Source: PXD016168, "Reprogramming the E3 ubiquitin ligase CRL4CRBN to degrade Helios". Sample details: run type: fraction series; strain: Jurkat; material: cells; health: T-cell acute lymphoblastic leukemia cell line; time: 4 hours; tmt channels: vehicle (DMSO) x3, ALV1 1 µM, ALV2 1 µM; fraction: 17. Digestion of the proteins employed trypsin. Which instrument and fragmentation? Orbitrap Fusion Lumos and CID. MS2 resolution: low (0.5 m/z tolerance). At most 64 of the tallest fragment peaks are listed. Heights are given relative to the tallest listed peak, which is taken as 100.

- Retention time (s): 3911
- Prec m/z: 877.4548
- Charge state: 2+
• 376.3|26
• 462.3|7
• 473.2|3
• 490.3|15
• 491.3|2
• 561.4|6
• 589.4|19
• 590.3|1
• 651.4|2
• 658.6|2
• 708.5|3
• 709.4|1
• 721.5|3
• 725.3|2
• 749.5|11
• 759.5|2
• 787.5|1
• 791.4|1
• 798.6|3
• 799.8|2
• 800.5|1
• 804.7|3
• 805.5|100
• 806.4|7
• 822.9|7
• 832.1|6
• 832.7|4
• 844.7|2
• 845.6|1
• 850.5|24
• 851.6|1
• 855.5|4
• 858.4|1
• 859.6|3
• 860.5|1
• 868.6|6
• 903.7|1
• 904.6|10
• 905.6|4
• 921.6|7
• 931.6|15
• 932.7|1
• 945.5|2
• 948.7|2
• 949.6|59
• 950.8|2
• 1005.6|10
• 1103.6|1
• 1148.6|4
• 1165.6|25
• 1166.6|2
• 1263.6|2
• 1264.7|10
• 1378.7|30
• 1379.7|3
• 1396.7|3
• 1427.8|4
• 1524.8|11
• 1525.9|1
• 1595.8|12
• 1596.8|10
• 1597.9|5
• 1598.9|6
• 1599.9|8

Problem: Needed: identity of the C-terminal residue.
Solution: It is lysine (K).

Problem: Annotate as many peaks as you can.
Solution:
376.3: y1
491.3: y2
651.4: y3
708.5: y4
805.5: y5
904.6: y6
1005.6: y7
1165.6: y8
1264.7: y9
1427.8: y10
490.3: b2
589.4: b3
749.5: b4
850.5: b5
949.6: b6
1103.6: b8
1263.6: b9
1378.7: b10
787.5: y5-H2O
1148.6: y8-NH3
931.6: b6-H2O
462.3: a2
561.4: a3
721.5: a4
921.6: a6
868.6: p-H2O^2
590.3: b3 iso1
709.4: y4 iso1
806.4: y5 iso1
851.6: b5 iso1
905.6: y6 iso1
932.7: b6-H2O iso1
950.8: b6 iso1
1166.6: y8 iso1
1379.7: b10 iso1

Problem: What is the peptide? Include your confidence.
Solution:
1. [TMT6plex]-PYVC[Carbamidomethyl]TVPGC[Carbamidomethyl]DK[TMT6plex]	99%